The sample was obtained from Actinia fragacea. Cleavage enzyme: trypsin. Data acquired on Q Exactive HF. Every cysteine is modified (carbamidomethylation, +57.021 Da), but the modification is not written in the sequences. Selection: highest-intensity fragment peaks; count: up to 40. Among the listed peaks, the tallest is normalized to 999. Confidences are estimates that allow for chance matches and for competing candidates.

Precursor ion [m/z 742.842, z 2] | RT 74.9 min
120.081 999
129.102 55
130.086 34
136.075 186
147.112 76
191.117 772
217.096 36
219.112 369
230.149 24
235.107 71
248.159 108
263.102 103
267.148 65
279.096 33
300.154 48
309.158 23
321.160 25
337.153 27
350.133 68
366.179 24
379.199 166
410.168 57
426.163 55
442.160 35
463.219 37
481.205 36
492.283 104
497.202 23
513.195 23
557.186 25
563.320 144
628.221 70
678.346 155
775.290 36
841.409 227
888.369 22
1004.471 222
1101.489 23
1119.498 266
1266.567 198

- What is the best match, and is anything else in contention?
  AFFDYYDALMTK
Match confidence: confident, 99%
Competing matches: none close

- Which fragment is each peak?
  Imm-F at 120.08; y1-H2O at 129.10; y1-NH3 at 130.09; Imm-Y at 136.08; y1 at 147.11; a2 at 191.12; b2 at 219.11; y2-H2O at 230.15; int. FD-CO at 235.11; y2 at 248.16; int. FD at 263.10; int. DY at 279.10; int. DAL at 300.15; int. YDA at 350.13; b3 at 366.18; y3 at 379.20; int. FFD at 410.17; int. FDY at 426.16; int. DYY at 442.16; int. YDAL at 463.22; b4 at 481.21; y4 at 492.28; int. YYDA at 513.20; int. DYYD at 557.19; y5 at 563.32; y6 at 678.35; y7 at 841.41; y8 at 1004.47; y9-H2O at 1101.49; y9 at 1119.50; y10 at 1266.57